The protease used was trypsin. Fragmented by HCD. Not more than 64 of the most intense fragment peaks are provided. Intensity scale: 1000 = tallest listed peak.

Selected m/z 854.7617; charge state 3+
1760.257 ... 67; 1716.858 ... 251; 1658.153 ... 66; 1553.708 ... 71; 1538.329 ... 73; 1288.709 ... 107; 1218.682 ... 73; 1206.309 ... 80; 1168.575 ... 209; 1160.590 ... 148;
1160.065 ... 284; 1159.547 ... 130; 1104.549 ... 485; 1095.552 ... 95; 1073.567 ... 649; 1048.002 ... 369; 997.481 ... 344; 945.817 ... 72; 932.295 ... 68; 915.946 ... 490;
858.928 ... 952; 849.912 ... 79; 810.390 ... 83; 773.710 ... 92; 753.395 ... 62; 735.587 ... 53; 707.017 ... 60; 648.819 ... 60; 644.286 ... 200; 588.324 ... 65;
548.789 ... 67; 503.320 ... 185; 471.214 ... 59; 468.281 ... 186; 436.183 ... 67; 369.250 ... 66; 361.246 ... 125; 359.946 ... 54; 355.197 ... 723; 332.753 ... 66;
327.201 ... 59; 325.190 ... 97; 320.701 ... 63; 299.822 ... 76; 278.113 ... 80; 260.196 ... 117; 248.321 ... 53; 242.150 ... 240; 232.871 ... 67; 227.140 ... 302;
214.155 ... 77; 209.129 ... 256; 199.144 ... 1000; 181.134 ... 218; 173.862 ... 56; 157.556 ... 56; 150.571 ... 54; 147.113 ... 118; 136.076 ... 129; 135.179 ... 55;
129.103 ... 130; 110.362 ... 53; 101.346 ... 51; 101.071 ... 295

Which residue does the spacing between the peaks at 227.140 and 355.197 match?
It works out to 128.057, which fits glutamine (Q) (residue mass 128.059).

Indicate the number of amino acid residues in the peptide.
23 residues long.

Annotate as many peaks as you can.
| m/z | ion |
|---|---|
| 147.113 | y1 +K |
| 260.196 | y2 +L |
| 361.246 | y3 +T |
| 503.320 | y5 +AA |
| 1073.567 | y10 |
| 1288.709 | y12 +SK |
| 1716.858 | y16 |
| 858.928 | y16(2+) |
| 915.946 | y17(2+) +N |
| 997.481 | y18(2+) +Y |
| 1048.002 | y19(2+) +T |
| 1104.549 | y20(2+) +L |
| 1168.575 | y21(2+) +Q |
| 227.140 | b2 +[+42.0106]-AI |
| 355.197 | b3 +Q |
| 468.281 | b4 +L |
| 129.103 | y1-H2O |
| 849.912 | y16-H2O(2+) |
| 1095.552 | y20-H2O(2+) |
| 1160.065 | y21-NH3(2+) |
| 209.129 | b2-H2O |
| 199.144 | a2 |
| 327.201 | a3 |
| 214.155 | int IQ-CO |
| 242.150 | int IQ |
| 278.113 | int YN |
| 644.286 | int PDESSK |
| 101.071 | Q immonium |
| 136.076 | Y immonium |

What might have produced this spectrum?
[+42.0106]-AIQLTYNPDESSKPNMIDAATLK
Posterior probability: 0.99

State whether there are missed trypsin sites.
Missed cleavages: none.

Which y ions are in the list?
y1, y2, y3, y5, y10, y12, y16, y17, y18, y19, y20 and y21.

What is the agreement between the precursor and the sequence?
Calculated m/z: 854.7634; error: -2.0 ppm.

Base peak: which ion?
You are looking at a2 at m/z 199.144, which corresponds to the first 2 residues (AI), charge 1+, minus CO.